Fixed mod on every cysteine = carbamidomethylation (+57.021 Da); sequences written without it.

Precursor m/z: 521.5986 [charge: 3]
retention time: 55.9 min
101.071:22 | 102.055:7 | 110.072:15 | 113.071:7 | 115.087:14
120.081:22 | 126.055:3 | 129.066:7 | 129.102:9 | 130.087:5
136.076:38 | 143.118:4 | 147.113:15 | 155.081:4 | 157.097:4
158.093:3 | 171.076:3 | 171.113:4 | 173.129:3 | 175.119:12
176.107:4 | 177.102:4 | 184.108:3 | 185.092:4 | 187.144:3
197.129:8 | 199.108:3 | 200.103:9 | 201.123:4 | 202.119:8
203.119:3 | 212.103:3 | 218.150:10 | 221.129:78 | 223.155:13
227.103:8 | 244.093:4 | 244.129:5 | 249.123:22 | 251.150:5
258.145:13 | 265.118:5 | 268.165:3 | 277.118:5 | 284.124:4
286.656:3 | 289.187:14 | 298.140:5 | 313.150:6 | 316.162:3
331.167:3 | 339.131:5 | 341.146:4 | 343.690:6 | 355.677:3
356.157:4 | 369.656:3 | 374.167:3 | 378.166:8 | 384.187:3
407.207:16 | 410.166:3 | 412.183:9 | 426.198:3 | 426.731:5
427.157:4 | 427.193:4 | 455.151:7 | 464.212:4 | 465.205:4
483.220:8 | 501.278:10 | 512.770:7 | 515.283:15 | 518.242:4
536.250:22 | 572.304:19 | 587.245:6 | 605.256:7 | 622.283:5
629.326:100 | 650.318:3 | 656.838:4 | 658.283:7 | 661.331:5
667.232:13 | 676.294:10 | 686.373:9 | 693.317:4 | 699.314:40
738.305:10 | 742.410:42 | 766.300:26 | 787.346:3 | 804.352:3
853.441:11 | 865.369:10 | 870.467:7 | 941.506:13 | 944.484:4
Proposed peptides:
* TFESR[Deamidated]AQLGGPEAAK (99%)
Mods: citrullination on R5; Theoretical neutral mass: 1561.7736 Da; Intensity explained: 54%; Backbone bonds with an ion: 11 of 14; From protein: Heat shock protein beta-1 (HSPB1, P04792); Protein's organism: Homo sapiens; Order taken from the database: T1-F2, S4-R5, P11-E12
Marked peaks:
147.113: y1+
218.150: y2+
289.187: y3+
515.283: y5+
258.145: y5++
572.304: y6+
286.656: y6++
629.326: y7+
742.410: y8+
870.467: y9+
941.506: y10+
249.123: b2+
378.166: b3+
622.283: b5+
693.317: b6+
129.102: y1-H2O+
130.087: y1-NH3+
201.123: y2-NH3+
853.441: y9-NH3+
426.731: y9-H2O++
605.256: b5-NH3+
676.294: b6-NH3+
804.352: b7-NH3+
221.129: a2+
143.118: LG-CO internal
155.081: GP internal
171.113: LG internal
199.108: PE-CO internal
200.103: AQ internal
212.103: GGP internal
227.103: PE internal
277.118: FE internal
284.124: GPE internal
298.140: PEA internal
316.162: SR[Deamidated]A internal
341.146: GGPE internal
356.157: ESR[Deamidated]-H2O internal
374.167: ESR[Deamidated] internal
101.071: Imm-Q
102.055: Imm-E
120.081: Imm-F

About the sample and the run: The sample under study is from Homo sapiens. Conditions of this sample: material: saliva; clinical group: healthy; fraction: 7. Precursor fragmentation: HCD.